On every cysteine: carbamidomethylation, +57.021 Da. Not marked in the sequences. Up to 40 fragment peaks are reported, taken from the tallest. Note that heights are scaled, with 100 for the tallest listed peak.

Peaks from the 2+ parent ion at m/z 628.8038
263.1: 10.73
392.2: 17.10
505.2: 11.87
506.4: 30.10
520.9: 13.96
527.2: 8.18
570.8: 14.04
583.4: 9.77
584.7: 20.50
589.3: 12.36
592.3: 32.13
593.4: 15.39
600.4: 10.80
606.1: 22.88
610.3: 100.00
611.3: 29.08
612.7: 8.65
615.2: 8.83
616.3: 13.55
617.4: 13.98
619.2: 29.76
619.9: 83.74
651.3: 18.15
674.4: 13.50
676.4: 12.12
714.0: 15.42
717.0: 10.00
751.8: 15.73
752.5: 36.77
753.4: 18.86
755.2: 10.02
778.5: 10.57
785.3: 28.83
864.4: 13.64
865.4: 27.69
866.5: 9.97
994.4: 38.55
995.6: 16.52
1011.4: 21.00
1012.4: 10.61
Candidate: MMEITDYVVR
Confidence in the match: very likely, 90%
Share of listed intensity explained: 37%
Bonds covered: 4 of 9
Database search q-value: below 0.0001
Observed mass: 1255.593 Da
Assignments:
m/z 651.3: y5
m/z 752.5: y6
m/z 865.4: y7
m/z 994.4: y8
m/z 263.1: b2
m/z 392.2: b3
m/z 505.2: b4
m/z 606.1: b5
m/z 619.9: precursor-H2O^2
m/z 753.4: y6 isotope
m/z 866.5: y7 isotope
m/z 995.6: y8 isotope

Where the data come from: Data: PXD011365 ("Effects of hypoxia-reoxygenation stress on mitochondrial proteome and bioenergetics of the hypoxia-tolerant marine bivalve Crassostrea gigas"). Derived from Magallana gigas. Sample details: material: gill mitochondria; extract: phosphoprotein-enriched mitochondrial proteins. The digestion used trypsin. Low-resolution MS/MS; allow 0.5 m/z on fragment masses.